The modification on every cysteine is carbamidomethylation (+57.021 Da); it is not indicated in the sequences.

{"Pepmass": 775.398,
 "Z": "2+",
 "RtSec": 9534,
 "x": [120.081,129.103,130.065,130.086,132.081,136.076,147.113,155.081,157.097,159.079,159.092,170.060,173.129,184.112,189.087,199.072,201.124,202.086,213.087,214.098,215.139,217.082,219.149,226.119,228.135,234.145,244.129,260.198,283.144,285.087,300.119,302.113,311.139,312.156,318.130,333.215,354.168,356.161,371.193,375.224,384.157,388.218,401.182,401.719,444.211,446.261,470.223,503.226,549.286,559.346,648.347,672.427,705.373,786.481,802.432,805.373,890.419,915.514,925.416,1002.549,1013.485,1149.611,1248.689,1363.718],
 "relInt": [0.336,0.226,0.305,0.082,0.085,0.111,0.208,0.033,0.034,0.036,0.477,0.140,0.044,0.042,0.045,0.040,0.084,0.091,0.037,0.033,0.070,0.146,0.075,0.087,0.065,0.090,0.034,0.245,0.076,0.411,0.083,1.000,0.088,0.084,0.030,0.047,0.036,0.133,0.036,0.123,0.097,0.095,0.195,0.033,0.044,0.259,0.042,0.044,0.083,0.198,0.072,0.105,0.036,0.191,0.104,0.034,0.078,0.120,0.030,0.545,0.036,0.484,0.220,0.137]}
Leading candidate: WDVFSENLLADLK (secure)
Formula: C72H108N16O22; Calculated monoisotopic mass: 1548.7824 Da; Source protein: Syntaxin-11 (Stx11, Q9D3G5); Residues: 186-198; Taxon: Mus musculus; Stretches of unproven order: none
Peak assignments:
y1	147.113
y2	260.198
y3	375.224
y4	446.261
y5	559.346
y6	672.427
y7	786.481
y8	915.514
y9	1002.549
y10	1149.611
y11	1248.689
y12	1363.718
b2	302.113
b3	401.182
y1-H2O	129.103
y1-NH3	130.086
internal SE-CO	189.087
internal SE-H2O	199.072
internal SE	217.082
internal NL	228.135
internal SENL	444.211
imm(F)	120.081
imm(W)	159.092

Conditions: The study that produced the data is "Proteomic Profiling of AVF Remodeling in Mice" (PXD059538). organism=Mus musculus. The sample: material: inferior vena cava tissue; time: postoperative day 7. Proteins were digested with trypsin. Data acquired on Q Exactive HF.